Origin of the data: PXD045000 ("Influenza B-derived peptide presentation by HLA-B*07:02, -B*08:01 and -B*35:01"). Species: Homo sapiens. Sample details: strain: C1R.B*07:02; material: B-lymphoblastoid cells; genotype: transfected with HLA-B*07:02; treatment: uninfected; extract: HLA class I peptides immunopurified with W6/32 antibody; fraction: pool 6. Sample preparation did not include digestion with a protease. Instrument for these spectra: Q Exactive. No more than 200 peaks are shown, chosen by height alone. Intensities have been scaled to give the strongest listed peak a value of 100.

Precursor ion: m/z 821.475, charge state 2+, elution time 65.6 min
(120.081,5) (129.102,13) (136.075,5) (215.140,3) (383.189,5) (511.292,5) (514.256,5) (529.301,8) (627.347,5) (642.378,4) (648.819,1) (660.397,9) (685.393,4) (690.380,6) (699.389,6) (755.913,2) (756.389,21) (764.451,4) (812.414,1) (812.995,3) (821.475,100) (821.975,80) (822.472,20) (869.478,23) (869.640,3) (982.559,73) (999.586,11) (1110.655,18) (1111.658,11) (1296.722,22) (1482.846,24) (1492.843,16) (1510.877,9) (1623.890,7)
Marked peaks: 660.397 [y6], 514.256 [b4], 627.347 [b5 +I], 756.389 [b6 +E], 869.478 [b7 +L], 982.559 [b8 +L], 1110.655 [b9 +K], 1296.722 [b11 +GE], 699.389 [b12^2+ +T], 1510.877 [b13 +I], 642.378 [y6-H2O], 690.380 [b12-H2O^2+], 1492.843 [b13-H2O], 821.475 [precursor^2+], 215.140 [int. TI], 821.975 [precursor^2+ isotope], 822.472 [precursor^2+ 2nd isotope], 1111.658 [b9 isotope]
Possible peptides: {"DRLEIELLKGETIL": "99%"}
Mods: none
Formula: C73H128N18O24
Calculated mass: 1640.9349 Da
Matched intensity: 81%
Order not fixed by the main ion series: D1-E4, G10-E11